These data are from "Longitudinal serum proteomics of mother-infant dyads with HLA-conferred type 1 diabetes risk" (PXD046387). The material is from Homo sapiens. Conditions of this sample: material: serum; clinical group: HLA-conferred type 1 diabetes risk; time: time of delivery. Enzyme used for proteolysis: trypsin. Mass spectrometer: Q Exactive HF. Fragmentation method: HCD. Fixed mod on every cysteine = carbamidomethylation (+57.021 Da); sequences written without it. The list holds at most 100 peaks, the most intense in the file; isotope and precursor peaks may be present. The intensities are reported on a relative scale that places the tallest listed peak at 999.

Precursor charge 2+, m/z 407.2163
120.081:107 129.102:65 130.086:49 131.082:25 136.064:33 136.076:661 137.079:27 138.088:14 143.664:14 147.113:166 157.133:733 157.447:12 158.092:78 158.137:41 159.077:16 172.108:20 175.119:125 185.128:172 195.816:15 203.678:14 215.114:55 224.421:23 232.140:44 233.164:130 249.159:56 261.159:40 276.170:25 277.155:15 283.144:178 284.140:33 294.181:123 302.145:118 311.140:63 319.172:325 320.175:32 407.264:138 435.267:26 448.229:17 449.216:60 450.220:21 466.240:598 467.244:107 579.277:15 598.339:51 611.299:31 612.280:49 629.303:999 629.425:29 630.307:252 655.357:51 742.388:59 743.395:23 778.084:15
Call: ALYFSGR - secure, 99%
Modified residues: none
Monoisotopic mass: 812.4181 Da
Explained intensity: 82%
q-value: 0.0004
Taxon: Homo sapiens
Measured neutral mass: 812.418 Da
Stretches of unproven order: none
Peak annotations: imm(F) (120.081); imm(Y) (136.076); imm(Y) isotope (137.079); a2 (157.133); y1-NH3 (158.092); a2 isotope (158.137); y1 (175.119); b2 (185.128); y2-NH3 (215.114); y2 (232.140); LY-CO internal (249.159); LY internal (277.155); YF-CO internal (283.144); y3-NH3 (302.145); YF internal (311.140); y3 (319.172); y3 isotope (320.175); y4-H2O (448.229); y4-NH3 (449.216); y4-NH3 isotope (450.220); y4 (466.240); y4 isotope (467.244); y5-H2O (611.299); y5-NH3 (612.280); y5 (629.303); y5 isotope (630.307); y6 (742.388); y6 isotope (743.395)